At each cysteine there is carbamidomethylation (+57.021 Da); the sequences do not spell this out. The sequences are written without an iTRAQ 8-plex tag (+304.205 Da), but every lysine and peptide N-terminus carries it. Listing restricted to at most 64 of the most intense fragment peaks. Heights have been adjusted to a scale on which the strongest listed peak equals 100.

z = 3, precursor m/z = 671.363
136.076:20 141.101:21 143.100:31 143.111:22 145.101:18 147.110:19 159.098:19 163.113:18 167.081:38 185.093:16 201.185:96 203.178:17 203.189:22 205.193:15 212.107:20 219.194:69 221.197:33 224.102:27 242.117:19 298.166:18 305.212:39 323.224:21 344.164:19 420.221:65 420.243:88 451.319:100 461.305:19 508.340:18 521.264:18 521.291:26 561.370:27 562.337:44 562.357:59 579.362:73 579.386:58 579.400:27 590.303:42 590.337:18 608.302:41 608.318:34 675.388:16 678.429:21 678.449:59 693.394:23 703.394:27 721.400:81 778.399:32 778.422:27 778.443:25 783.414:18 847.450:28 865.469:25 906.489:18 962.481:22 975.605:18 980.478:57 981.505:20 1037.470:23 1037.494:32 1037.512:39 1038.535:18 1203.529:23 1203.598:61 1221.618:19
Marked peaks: 451.319: y1; 579.386: y2; 678.449: y3; 975.605: y6; 420.243: b1; 521.291: b2; 608.318: b3; 721.400: b4; 778.422: b5; 865.469: b6; 980.478: b7; 1037.512: b8; 561.370: y2-H2O; 562.357: y2-NH3; 590.303: b3-H2O; 703.394: b4-H2O; 847.450: b6-H2O; 962.481: b7-H2O; 1203.598: b10-H2O; 167.081: internal-PS-H2O; 185.093: internal-PS; 305.212: tag ion
Possible peptides: {"DTSLGSDGPSLVQK": "high, 99%"}
Calculated monoisotopic mass: 2011.1047 Da
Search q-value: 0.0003
Order not fixed by the main ion series: P9-L11

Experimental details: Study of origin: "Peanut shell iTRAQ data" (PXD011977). The sample was obtained from Arachis hypogaea. Digest: trypsin. MS used: TripleTOF 5600.